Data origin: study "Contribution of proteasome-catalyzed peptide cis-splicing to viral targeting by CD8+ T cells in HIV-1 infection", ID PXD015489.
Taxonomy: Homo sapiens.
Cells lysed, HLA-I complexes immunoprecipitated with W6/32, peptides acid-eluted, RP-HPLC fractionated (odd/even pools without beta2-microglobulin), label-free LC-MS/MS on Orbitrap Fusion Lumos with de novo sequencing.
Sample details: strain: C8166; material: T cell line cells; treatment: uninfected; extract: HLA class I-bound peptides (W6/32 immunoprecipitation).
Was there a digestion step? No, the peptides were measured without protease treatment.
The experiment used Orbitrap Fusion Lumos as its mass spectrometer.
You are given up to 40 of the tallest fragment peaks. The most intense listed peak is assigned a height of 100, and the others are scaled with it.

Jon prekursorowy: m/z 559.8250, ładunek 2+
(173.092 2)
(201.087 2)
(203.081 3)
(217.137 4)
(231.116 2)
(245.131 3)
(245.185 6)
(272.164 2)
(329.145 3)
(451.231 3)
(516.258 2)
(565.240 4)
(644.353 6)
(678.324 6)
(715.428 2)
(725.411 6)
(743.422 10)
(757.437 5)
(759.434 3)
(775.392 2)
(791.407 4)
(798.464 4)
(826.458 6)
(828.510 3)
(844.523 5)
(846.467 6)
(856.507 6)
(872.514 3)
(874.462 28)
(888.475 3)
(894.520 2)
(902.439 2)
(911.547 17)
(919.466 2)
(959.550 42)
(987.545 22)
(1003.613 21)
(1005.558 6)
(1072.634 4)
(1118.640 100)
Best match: DMRIKVMIL
Estimated probability: 99%
Mods: none
Chemical formula: C49H91N13O12S2
Calculated monoisotopic mass: 1117.6352 Da
Explained intensity: 70%
Protein: Nucleoporin NUP188 (NUP188, Q5SRE5)
Order not shown by the fragments: M2-I4
Ions assigned:
y2 245.185
b4 516.258
b5 644.353
a6 715.428
b6-H2O 725.411
b6 743.422
a7 846.467
b7 874.462
a8 959.550
b8 987.545
y8 1003.613
prec 1118.640